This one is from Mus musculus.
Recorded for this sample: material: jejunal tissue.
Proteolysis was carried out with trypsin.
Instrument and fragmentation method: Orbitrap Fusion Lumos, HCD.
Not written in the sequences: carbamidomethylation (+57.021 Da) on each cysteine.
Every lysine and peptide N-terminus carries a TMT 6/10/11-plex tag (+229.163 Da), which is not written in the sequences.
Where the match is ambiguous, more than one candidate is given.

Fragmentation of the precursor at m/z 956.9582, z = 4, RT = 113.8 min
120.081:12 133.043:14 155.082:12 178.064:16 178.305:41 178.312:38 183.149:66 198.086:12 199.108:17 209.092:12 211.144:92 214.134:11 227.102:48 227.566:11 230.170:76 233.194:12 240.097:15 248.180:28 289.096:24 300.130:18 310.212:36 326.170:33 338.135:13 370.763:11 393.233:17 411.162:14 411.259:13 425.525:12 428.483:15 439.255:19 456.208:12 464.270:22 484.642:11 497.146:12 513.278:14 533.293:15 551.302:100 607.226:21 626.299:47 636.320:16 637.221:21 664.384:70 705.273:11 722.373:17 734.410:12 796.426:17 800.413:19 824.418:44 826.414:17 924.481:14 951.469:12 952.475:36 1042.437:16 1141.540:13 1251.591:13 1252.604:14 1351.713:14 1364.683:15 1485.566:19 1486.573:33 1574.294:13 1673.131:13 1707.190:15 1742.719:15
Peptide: YASICQQNGLVPIVEPEVLPDGDHDLEHCQY
Probability correct: 90%
Competing matches: -
Mods: only the fixed ones
Chemical formula: C164[13C]4H255N42[15N]O55S2
Theoretical neutral mass: 3823.8025 Da
Mass error: +0.3 ppm
Organism: Mus musculus
Observed mass: 3823.804 Da
Order not fixed by the main ion series: Q7-G9, V11-L19, P20-E27, H28-Y31
Interpreted peaks:
  607.23 y4+
  1485.57 y12+
  393.23 b1+
  464.27 b2+
  551.30 b3+
  664.38 b4+
  824.42 b5+
  952.48 b6+
  1251.59 b9+
  1364.68 b10+
  533.29 b3-H2O+
  796.43 a5+
  924.48 a6+
  300.13 QNG internal
  310.21 LVP internal
  326.17 VEP internal
  439.26 PIVE internal
  637.22 PDGDHD internal
  133.04 Imm-C(cam)
  230.17 intact tag
  1252.60 b9+ isotope
  1486.57 y12+ isotope